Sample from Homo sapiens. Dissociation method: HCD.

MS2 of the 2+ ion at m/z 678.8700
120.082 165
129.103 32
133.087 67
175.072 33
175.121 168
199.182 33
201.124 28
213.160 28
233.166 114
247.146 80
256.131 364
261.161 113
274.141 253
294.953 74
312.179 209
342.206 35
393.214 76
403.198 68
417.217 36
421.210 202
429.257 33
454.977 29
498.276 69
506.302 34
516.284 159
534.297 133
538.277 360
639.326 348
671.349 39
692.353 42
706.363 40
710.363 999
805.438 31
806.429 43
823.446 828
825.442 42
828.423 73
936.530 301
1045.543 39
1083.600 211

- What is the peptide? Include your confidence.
  SSVFLIATPEHR
Probability: 99%

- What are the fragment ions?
  * 175.121 = y(1) +R
* 312.179 = y(2) +H
* 538.277 = y(4) +PE
* 639.326 = y(5) +T
* 710.363 = y(6) +A
* 823.446 = y(7) +I
* 936.530 = y(8) +L
* 1083.600 = y(9) +F
* 175.072 = b(2) +SS
* 274.141 = b(3) +V
* 421.210 = b(4) +F
* 534.297 = b(5) +L
* 692.353 = y(6)-H2O
* 805.438 = y(7)-H2O
* 806.429 = y(7)-NH3
* 256.131 = b(3)-H2O
* 403.198 = b(4)-H2O
* 516.284 = b(5)-H2O
* 393.214 = a(4)
* 506.302 = a(5)
* 233.166 = internal-FL-CO
* 247.146 = internal-VF
* 261.161 = internal-FL
* 120.082 = imm(F)

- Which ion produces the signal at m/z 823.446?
  For m/z 823.446, the assignment is y(7): the last 7 residues (IATPEHR), charge 1+.

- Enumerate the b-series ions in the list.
  b2, b3, b4 and b5.

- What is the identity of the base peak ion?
  The ion observed at m/z 710.363 is y(6). It represents the last 6 residues (ATPEHR), charge 1+.

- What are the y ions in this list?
  y1, y2, y4, y5, y6, y7, y8 and y9.